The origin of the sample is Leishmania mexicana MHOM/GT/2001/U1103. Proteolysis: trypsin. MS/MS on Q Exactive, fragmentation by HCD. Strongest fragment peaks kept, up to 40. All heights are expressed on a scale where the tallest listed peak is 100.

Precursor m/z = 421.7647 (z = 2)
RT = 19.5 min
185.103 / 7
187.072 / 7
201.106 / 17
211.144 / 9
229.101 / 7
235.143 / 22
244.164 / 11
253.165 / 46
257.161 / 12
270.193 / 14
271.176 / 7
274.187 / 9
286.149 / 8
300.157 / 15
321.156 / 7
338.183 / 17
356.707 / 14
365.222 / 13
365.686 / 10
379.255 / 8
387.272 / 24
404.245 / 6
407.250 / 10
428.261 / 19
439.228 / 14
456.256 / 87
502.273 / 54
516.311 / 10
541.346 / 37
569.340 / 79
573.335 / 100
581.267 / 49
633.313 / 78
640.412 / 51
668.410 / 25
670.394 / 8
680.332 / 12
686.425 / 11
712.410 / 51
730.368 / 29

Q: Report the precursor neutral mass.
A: The expression (m/z − 1.00728) × 2 evaluates to 841.515 Da.

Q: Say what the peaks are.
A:
187.07 int(GE)
253.17 b2-17
257.16 y2-17
270.19 b2
274.19 y2
300.16 int(GEL)
356.71 y6-17^2+
365.22 y6^2+
387.27 y3
428.26 a4
439.23 b4-17
456.26 b4
516.31 y4
541.35 a5
569.34 b5
573.34 y5
640.41 a6
668.41 b6
712.41 y6-17

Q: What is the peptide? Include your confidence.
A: LRGELVR
ID confidence: firm, 99%
Alternatives: n/a

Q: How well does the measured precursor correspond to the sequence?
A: Error in ppm: +1.7 (calculated m/z 421.7640).